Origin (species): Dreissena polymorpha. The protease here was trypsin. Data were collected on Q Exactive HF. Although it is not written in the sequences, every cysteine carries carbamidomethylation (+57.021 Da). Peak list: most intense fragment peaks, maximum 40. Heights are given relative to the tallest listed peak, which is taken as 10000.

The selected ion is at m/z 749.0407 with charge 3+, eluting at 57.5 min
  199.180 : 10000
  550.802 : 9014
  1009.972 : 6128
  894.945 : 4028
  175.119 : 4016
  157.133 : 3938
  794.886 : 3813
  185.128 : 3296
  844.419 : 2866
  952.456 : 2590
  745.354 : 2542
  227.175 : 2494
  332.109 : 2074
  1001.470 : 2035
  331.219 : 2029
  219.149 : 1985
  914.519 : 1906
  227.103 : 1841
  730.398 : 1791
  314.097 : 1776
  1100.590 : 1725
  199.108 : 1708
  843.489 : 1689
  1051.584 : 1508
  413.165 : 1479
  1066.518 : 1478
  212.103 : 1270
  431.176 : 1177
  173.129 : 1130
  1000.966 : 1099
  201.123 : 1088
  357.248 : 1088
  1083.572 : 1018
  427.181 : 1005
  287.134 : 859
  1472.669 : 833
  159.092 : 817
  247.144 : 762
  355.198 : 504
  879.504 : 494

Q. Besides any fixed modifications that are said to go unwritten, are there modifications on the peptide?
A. No, nothing to report.

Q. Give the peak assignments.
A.
m/z 175.119: y1
m/z 331.219: y2
m/z 1100.590: y9
m/z 550.802: y9^2
m/z 745.354: y12^2
m/z 794.886: y13^2
m/z 844.419: y14^2
m/z 894.945: y15^2
m/z 952.456: y16^2
m/z 1009.972: y17^2
m/z 1066.518: y18^2
m/z 227.175: b2
m/z 1083.572: y9-17
m/z 1472.669: y12-17
m/z 1000.966: y17-18^2
m/z 199.180: a2
m/z 173.129: int(TV-28)
m/z 201.123: int(TV)
m/z 314.097: int(DDT-18)
m/z 332.109: int(DDT)
m/z 431.176: int(DDTV)
m/z 1001.470: y17-18^2 isotope

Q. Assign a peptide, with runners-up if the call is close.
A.
1. IIDDTVVCNDGFSLHVERR [confident]